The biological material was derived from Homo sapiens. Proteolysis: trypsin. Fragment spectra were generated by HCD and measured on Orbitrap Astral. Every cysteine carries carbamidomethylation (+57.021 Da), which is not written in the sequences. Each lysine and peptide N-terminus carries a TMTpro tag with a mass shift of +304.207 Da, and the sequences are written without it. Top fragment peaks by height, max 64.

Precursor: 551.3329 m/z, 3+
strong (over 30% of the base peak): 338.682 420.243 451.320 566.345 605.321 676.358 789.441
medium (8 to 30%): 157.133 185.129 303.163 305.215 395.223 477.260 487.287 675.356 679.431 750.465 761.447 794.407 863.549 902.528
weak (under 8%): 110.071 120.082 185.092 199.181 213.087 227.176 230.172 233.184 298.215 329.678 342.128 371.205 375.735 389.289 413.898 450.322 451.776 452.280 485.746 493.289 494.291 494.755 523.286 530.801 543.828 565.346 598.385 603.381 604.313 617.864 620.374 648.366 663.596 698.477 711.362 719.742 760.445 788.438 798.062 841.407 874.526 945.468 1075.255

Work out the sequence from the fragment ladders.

The precursor at m/z 551.3329 with charge 3+ has a neutral mass of 1650.977 Da.

y series read C-terminus first; origin at water plus a proton (19.018):
y1 451.320: +432.302 = K(+304.21)
y2 566.345: +115.025 = D
y3 679.431: +113.086 = L/I
y4 750.465: +71.034 = A
y5 863.549: +113.084 = L/I
From: last y ion; to: whole peptide (MH+); difference: 788.44 = residues not identified by this step

For the b series, read from the N-terminus and start from a proton (1.007):
b1 420.243: +419.236 = tentatively D, after taking off the terminal +304.21
b2 477.260: +57.017 = G
b3 605.321: +128.061 = Q
b4 676.358: +71.037 = A
b5 789.441: +113.083 = L/I
b6 902.528: +113.087 = L/I

Combined: [gap 419.236]GQALLALDK. These steps give only the mass of each gap. L is written for L/I.

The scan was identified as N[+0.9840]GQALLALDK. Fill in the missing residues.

Gap 419.236 -> [+304.2071]-N[+0.9840] (419.234)
The whole peptide comes to 1650.980 Da, against 1650.977 measured.

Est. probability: 99%
Ions assigned:
| m/z | ion |
|---|---|
| 451.32 | y1 +K |
| 566.35 | y2 +D |
| 679.43 | y3 +L |
| 750.47 | y4 +A |
| 375.74 | y4(2+) |
| 863.55 | y5 +L |
| 420.24 | b1 +N[+0.9840] |
| 477.26 | b2 +G |
| 605.32 | b3 +Q |
| 676.36 | b4 +A |
| 789.44 | b5 +L |
| 902.53 | b6 +L |
| 648.37 | a4 |
| 761.45 | a5 |
| 874.53 | a6 |
| 157.13 | internal AL-CO |
| 185.13 | internal AL |
| 199.18 | internal LL-CO |
| 227.18 | internal LL |
| 305.22 | whole tag |